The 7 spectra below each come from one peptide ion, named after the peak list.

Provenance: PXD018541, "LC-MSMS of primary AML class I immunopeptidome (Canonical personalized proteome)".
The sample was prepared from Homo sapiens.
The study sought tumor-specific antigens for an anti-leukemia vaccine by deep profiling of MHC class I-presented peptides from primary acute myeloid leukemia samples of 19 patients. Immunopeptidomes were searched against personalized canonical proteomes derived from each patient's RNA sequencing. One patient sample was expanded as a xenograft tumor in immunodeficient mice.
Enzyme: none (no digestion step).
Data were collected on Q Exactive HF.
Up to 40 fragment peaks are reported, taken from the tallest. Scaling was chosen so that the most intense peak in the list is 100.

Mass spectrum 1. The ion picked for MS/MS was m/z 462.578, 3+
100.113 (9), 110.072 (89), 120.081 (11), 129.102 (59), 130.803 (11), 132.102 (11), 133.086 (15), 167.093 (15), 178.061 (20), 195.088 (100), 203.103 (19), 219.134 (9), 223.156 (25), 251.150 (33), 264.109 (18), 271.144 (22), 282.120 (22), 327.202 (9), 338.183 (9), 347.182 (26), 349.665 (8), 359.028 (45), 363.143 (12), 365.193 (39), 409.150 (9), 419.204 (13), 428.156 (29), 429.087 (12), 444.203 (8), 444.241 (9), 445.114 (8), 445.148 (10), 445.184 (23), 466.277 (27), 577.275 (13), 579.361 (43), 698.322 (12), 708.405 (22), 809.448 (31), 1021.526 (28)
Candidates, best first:
1. HLNPDTELKRY, probability 99%
Mods: none | Chemical formula: C61H96N18O19 | Share of listed intensity explained: 42% | Species: Homo sapiens | Precursor neutral mass: 1384.712 Da | Order taken from the database: H1-L2, P4-D5, R10-Y11
Fragment ions:
mz,ion
110.072,imm(H)
223.156,a2
251.150,b2
338.183,y2
347.182,b3-H2O
365.193,b3
444.241,b4-H2O
466.277,y3
577.275,b5
579.361,y4
708.405,y5
809.448,y6
1021.526,y8

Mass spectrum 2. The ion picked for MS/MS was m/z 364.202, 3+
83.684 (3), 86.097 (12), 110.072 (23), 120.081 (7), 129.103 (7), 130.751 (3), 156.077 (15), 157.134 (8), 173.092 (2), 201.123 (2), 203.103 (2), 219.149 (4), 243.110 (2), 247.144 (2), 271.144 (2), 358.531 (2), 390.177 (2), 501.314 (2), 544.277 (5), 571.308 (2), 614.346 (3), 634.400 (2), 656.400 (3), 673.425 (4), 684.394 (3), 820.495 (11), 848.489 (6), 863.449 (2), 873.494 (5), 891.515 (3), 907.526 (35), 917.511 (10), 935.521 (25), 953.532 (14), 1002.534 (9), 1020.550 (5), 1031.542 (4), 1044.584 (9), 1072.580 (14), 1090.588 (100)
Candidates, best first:
1. ARFRGIFSH, probability 99%
Mods: none | Chemical formula: C50H75N17O11 | Share of listed intensity explained: 71% | Species: Homo sapiens | Precursor neutral mass: 1089.584 Da | Order taken from the database: A1-R2, F3-I6
Fragment ions:
mz,ion
86.097,imm(L/I)
110.072,imm(H)
120.081,imm(F)
156.077,y1
243.110,y2
390.177,y3
571.308,b5-NH3
684.394,b6-NH3
820.495,a7
848.489,b7
863.449,y7
907.526,a8
917.511,b8-H2O
935.521,b8
1002.534,y8-NH3
1090.588,precursor

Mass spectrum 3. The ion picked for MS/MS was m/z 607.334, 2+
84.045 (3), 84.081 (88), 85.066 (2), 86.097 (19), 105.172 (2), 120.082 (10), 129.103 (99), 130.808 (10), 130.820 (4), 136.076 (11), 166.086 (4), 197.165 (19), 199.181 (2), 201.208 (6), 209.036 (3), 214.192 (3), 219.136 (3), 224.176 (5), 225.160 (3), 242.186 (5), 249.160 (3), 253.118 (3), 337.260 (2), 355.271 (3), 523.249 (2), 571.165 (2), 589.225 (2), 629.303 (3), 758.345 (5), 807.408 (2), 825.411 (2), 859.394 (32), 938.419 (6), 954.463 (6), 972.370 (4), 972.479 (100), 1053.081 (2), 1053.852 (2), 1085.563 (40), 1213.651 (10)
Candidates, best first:
1. KILTERGYSF, probability 99%
Mods: none | Chemical formula: C56H88N14O16 | Share of listed intensity explained: 66% | Precursor neutral mass: 1212.653 Da | Order taken from the database: R6-Y8
Fragment ions:
mz,ion
84.045,imm(E-H2O)
84.081,imm(K-NH3)
86.097,imm(L/I)
120.082,imm(F)
136.076,imm(Y)
166.086,y1
214.192,a2
224.176,b2-H2O
225.160,b2-NH3
242.186,b2
253.118,y2
337.260,b3-H2O
355.271,b3
629.303,y5
758.345,y6
859.394,y7
954.463,y8-H2O
972.479,y8
1085.563,y9
1213.651,precursor

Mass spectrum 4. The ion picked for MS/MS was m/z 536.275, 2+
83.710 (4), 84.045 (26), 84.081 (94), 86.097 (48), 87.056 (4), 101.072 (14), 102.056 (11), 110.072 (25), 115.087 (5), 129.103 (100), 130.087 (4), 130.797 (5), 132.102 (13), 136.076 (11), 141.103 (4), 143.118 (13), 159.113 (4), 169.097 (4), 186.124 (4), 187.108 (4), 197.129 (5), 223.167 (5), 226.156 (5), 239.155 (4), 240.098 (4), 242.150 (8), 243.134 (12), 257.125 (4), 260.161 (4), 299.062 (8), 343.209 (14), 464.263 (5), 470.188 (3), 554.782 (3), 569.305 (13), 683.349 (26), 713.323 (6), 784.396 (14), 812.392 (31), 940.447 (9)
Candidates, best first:
1. VSRPENEQL, probability 99%
Mods: none | Chemical formula: C44H74N14O17 | Share of listed intensity explained: 45% | Species: Homo sapiens | Precursor neutral mass: 1070.535 Da | Order taken from the database: V1-S2, P4-E5
Fragment ions:
mz,ion
84.045,imm(E-H2O)
86.097,imm(L/I)
87.056,imm(N)
101.072,imm(Q)
102.056,imm(E)
132.102,y1
159.113,a2
169.097,b2-H2O
187.108,b2
242.150,y2-H2O
243.134,y2-NH3
260.161,y2
343.209,b3
470.188,internal PENE
569.305,b5
683.349,b6
784.396,a7
812.392,b7
940.447,b8

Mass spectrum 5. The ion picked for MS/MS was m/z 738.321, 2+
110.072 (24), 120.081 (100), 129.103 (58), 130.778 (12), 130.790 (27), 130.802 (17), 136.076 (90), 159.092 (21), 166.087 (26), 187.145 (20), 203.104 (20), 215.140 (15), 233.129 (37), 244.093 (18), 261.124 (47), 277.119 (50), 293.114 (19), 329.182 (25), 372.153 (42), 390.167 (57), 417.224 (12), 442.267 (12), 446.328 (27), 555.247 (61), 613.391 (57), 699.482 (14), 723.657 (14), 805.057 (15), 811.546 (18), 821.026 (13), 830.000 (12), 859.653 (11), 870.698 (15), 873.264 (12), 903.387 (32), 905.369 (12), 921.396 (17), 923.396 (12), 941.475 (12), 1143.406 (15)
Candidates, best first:
1. NEQLSDSFPYEF, probability 90%
Mods: none | Chemical formula: C67H90N14O24 | Share of listed intensity explained: 46% | Species: Homo sapiens | Precursor neutral mass: 1474.627 Da | Order taken from the database: N1-E2, L4-F8, P9-E11
Fragment ions:
mz,ion
120.081,imm(F)
136.076,imm(Y)
166.087,y1
244.093,b2
277.119,y2-H2O
329.182,internal QLS
372.153,b3
390.167,internal PYE
555.247,y4
903.387,b8-H2O
921.396,b8

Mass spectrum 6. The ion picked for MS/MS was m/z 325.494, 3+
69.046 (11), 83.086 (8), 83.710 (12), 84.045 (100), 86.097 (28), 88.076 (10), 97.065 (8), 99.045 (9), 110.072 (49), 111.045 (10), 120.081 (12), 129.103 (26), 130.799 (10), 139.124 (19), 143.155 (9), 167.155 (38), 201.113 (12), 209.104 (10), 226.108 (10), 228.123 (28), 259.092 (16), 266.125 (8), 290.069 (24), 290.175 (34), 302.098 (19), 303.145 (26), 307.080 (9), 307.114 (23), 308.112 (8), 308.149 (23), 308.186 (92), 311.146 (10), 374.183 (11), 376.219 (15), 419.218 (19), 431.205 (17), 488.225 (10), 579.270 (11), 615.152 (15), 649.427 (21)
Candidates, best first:
1. KTEQGGAHF, probability 99%
Mods: none | Chemical formula: C42H63N13O14 | Share of listed intensity explained: 27% | Species: Homo sapiens | Precursor neutral mass: 973.460 Da | Order taken from the database: K1-Q4, H8-F9
Fragment ions:
mz,ion
84.045,imm(E-H2O)
110.072,imm(H)
120.081,imm(F)
303.145,y2
374.183,y3
431.205,y4
488.225,y5

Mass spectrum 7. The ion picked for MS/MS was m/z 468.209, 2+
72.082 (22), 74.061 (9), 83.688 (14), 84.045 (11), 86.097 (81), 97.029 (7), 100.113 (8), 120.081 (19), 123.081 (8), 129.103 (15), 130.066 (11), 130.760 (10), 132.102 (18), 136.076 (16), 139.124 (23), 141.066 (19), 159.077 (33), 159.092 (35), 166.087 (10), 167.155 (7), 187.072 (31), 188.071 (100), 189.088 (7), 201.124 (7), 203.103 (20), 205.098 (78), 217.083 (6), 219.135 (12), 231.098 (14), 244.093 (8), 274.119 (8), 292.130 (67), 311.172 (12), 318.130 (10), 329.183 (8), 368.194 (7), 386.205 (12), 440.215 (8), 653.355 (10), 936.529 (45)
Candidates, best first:
1. GEGGLTESW, probability 99%
Mods: none | Chemical formula: C40H58N10O16 | Share of listed intensity explained: 50% | Species: Homo sapiens | Precursor neutral mass: 934.403 Da | Order taken from the database: G1-E2, G4-E7
Fragment ions:
mz,ion
74.061,imm(T)
84.045,imm(E-H2O)
86.097,imm(L/I)
159.077,a2
159.092,imm(W)
187.072,b2
189.088,internal ES-CO
203.103,internal TE-CO
205.098,y1
217.083,internal ES
231.098,internal TE
244.093,b3
274.119,y2-H2O
292.130,y2
318.130,internal TES
329.183,internal GGLT